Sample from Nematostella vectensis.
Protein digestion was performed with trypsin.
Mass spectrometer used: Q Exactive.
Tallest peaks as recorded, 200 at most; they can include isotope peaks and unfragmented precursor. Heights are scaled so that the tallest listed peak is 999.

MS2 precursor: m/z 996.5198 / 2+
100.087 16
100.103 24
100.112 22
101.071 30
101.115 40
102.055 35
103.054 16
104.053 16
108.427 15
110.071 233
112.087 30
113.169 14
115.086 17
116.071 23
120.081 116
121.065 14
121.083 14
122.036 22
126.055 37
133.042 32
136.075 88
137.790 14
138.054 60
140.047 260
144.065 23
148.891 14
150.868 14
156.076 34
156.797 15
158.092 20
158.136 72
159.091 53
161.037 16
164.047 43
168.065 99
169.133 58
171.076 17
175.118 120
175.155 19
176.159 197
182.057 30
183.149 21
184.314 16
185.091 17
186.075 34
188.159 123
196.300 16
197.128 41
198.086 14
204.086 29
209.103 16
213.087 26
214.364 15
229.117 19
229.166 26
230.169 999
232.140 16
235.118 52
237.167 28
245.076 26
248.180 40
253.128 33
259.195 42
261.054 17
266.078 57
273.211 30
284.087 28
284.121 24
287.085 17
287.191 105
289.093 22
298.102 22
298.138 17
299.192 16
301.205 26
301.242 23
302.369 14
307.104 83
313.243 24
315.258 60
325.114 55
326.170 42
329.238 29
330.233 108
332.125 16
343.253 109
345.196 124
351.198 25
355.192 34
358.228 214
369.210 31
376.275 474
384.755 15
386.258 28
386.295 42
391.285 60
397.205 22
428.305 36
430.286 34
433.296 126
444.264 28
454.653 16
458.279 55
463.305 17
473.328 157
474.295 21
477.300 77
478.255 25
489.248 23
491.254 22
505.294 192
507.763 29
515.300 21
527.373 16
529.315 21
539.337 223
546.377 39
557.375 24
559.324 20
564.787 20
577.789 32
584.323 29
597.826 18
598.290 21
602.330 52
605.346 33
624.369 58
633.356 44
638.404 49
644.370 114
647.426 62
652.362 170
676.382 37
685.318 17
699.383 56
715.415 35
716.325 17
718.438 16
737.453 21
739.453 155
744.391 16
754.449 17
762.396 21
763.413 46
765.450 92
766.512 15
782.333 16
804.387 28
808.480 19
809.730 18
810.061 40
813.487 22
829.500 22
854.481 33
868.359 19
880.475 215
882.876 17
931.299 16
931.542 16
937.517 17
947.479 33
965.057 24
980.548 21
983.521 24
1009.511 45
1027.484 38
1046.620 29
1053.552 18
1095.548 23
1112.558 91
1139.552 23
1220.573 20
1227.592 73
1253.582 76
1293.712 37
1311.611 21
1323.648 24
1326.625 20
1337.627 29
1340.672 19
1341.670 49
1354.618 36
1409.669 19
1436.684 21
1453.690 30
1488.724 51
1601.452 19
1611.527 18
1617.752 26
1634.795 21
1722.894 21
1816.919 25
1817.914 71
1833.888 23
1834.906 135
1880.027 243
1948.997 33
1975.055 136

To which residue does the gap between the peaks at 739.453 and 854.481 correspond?
Difference 115.028, in line with aspartate (D) (residue mass 115.027).

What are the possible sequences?
[TMT6plex]-GAFFLDEEDTVYK[TMT6plex] (almost certain, 99%)

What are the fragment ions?
mz,ion
102.055,imm. E
120.081,imm. F
121.083,imm. F isotope
136.075,imm. Y
230.169,tag ion
259.195,a1
287.191,b1
330.233,a2
358.228,b2
376.275,y1
477.300,a3
505.294,b3
539.337,y2
624.369,a4
638.404,y3
652.362,b4
737.453,a5
739.453,y4
765.450,b5
854.481,y5
880.475,b6
983.521,y6
1009.511,b7
1095.548,y7-NH3
1112.558,y7
1227.592,y8
1253.582,b9
1323.648,y9-NH3
1340.672,y9
1354.618,b10
1453.690,b11
1634.795,y11